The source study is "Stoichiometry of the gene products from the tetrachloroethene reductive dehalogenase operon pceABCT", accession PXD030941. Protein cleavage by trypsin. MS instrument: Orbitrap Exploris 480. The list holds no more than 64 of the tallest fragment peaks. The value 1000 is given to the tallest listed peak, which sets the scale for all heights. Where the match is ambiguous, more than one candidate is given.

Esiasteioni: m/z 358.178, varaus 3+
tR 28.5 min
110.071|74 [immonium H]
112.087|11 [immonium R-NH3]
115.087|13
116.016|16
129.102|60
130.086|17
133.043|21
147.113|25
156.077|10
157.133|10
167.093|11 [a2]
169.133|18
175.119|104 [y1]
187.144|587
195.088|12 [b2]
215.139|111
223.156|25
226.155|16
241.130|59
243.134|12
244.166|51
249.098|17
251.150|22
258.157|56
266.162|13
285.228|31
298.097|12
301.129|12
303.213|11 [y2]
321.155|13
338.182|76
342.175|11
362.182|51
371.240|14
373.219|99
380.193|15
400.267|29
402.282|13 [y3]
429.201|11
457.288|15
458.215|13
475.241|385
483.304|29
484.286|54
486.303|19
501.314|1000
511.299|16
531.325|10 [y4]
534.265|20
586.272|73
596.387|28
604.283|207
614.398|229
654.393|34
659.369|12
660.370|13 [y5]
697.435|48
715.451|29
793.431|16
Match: GHSMEEVKR
Confidence: 90%
Other candidates: none close
Modified residues: none | Elemental formula: C43H73N15O15S | Bonds covered: 6 of 8 | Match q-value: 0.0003 | Measured neutral mass: 1071.512 Da | Order taken from the database: G1-H2, S3-M4